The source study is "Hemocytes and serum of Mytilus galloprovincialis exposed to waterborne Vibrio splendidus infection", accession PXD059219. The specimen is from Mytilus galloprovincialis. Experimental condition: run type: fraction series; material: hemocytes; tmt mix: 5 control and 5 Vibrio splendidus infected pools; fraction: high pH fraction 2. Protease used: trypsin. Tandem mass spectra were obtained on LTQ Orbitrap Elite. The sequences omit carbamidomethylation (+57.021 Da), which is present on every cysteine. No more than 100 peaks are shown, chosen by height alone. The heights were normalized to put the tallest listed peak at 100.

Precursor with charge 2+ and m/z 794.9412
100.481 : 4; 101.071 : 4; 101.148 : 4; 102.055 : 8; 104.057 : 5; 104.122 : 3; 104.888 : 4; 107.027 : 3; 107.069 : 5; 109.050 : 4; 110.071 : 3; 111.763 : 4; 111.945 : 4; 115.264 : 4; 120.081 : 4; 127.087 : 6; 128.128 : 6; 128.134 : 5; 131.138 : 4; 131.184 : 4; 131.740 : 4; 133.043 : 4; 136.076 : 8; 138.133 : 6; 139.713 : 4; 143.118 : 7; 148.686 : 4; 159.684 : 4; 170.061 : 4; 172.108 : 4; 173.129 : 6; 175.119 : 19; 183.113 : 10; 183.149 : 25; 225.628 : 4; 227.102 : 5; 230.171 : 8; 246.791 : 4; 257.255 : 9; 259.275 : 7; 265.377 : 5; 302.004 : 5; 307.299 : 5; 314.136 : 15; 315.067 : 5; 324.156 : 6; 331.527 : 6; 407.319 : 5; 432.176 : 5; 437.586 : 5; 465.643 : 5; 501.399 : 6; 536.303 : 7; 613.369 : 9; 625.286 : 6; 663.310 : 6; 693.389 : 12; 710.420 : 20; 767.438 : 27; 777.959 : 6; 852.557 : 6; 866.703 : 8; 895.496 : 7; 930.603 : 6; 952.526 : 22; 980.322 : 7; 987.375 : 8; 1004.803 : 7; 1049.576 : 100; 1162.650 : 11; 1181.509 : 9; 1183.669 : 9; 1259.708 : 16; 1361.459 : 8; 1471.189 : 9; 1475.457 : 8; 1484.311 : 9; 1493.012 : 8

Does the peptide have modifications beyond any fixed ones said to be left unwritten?
None to report.

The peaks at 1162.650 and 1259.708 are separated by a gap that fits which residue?
The spacing of 97.058 matches proline (P), whose residue mass is 97.053.

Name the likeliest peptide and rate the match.
* ISEPLPGQGPPELVR	0.99

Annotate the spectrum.
Q immonium at 101.071, E immonium at 102.055, a2 at 173.129, y1 at 175.119, b2-18 at 183.113, SEP internal at 314.136, PPE internal at 324.156, y5 at 613.369, y6-17 at 693.389, y6 at 710.420, y7 at 767.438, y8 at 895.496, y9 at 952.526, y10 at 1049.576, y11 at 1162.650, y12 at 1259.708

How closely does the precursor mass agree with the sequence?
The error is +3.6 ppm, given a calculated m/z of 794.9383.